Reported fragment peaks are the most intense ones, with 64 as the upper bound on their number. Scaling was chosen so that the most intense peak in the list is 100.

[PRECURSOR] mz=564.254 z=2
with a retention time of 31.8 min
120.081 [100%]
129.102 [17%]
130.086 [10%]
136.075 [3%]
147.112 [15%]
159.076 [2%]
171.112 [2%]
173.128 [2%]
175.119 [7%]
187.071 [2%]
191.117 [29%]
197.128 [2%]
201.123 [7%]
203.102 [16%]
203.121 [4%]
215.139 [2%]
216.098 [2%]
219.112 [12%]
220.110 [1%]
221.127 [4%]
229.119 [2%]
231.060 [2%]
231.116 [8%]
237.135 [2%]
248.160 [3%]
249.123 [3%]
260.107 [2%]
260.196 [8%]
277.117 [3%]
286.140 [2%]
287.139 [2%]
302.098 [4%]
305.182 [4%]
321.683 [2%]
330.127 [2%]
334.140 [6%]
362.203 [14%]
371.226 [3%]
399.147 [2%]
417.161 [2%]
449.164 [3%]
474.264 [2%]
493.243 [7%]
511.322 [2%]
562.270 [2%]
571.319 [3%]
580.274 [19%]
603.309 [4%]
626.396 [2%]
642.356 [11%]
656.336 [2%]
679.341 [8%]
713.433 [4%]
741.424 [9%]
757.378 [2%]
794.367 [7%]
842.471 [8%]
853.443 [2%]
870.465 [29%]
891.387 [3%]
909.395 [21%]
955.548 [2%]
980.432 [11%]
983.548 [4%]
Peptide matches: {"FADDVSMGGTK": 0.99}
Modifications: none | Calculated mass: 1126.4965 Da | Cleavages seen: 10 of 10 | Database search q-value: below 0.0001 | Organism: Mus musculus | Observed mass: 1126.493 Da
Marked peaks: immonium F at 120.081, y1-H2O at 129.102, y1-NH3 at 130.086, y1 at 147.112, GT internal at 159.076, AD internal at 187.071, a2 at 191.117, GGT internal at 216.098, b2 at 219.112, DD internal at 231.060, y2 at 248.160, ADD internal at 302.098, y3 at 305.182, DDV internal at 330.127, b3 at 334.140, y4 at 362.203, DDVS internal at 417.161, b4 at 449.164, y5 at 493.243, y6 at 580.274, y7 at 679.341, y8 at 794.367, y9-H2O at 891.387, y9 at 909.395, y10 at 980.432

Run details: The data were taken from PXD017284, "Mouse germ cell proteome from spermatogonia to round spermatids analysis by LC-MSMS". Sample from Mus musculus. Conditions of this sample: material: male germ cells; time: round spermatids; fraction: fraction 1. The protease used was trypsin. Instrument = Q Exactive HF; fragmentation = HCD.